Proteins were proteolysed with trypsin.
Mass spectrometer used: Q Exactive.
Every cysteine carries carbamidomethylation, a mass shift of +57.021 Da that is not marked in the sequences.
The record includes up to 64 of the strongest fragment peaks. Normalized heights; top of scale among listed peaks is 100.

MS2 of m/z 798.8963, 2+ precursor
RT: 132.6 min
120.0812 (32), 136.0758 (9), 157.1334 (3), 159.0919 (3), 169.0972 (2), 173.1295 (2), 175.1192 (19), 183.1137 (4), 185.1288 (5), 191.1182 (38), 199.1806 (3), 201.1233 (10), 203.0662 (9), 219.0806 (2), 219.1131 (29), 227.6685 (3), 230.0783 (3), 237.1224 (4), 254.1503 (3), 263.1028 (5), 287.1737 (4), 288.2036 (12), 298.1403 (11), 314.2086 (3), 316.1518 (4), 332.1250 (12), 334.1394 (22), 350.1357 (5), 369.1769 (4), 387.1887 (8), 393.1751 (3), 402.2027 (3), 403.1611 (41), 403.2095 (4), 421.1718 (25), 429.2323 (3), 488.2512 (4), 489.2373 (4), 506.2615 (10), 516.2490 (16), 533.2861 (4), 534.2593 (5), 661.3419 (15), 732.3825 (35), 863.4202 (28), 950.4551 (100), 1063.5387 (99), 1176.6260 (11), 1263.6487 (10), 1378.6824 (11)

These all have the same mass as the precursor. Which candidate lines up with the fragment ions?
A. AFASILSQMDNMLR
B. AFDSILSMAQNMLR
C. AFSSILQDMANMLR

The answer is B. Number of matched b and y ions: 5 for A, 15 for B and 7 for C.

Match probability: 99%
Ions assigned: 120.08 is imm(F); 173.13 is int(SI-CO); 175.12 is y1; 183.11 is int(SI-H2O); 191.12 is a2; 201.12 is int(SI); 203.07 is int(DS); 219.08 is int(SM); 219.11 is b2; 263.10 is int(FD); 288.20 is y2; 298.14 is int(DSI-H2O); 314.21 is int(SIL); 316.15 is int(DSI); 332.13 is int(FDS-H2O); 334.14 is b3; 350.14 is int(FDS); 393.18 is a4; 403.16 is b4-H2O; 421.17 is b4; 429.23 is int(DSIL); 506.26 is a5; 516.25 is b5-H2O; 533.29 is y4; 534.26 is b5; 661.34 is y5; 732.38 is y6; 863.42 is y7; 950.46 is y8; 1063.54 is y9; 1176.63 is y10; 1263.65 is y11; 1378.68 is y12